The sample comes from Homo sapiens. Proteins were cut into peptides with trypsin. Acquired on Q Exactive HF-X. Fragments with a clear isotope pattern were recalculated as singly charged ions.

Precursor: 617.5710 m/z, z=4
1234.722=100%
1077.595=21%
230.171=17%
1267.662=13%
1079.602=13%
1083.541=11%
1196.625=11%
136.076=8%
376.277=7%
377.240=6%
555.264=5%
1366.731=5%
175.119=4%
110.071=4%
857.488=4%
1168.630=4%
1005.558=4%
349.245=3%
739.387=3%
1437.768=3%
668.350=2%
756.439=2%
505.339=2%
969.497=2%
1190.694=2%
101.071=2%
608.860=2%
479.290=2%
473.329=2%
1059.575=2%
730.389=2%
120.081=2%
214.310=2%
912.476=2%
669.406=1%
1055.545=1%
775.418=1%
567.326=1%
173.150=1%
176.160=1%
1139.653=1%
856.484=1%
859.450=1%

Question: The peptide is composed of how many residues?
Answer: 22 amino acid residues.

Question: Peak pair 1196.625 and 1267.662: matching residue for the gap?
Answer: Here the gap is 71.037, a match for alanine (A) with its residue mass of 71.037.

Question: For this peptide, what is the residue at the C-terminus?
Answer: Arginine, written R.

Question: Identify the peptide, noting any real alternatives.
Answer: (tmt)-ASQASTHGNLAVAYQALGAHDR (99%)

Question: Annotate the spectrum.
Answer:
- Imm-Q, 101.071
- Imm-H, 110.071
- Imm-Y, 136.076
- y1, 175.119
- tag ion, 230.171
- y5, 555.264
- y6, 668.350
- y7, 739.387
- b6, 775.418
- b7, 912.476
- b8, 969.497
- a9, 1055.545
- b9, 1083.541
- a10, 1168.630
- b10, 1196.625
- b11, 1267.662
- b12, 1366.731
- b13, 1437.768

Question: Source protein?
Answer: Tetratricopeptide repeat protein 28 (TTC28, Q96AY4), residues 551 to 572.

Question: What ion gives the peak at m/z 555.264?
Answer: It is y5 at m/z 555.264: the last 5 residues (GAHDR), charge 1+.

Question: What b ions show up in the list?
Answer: b6, b7, b8, b9, b10, b11, b12 and b13.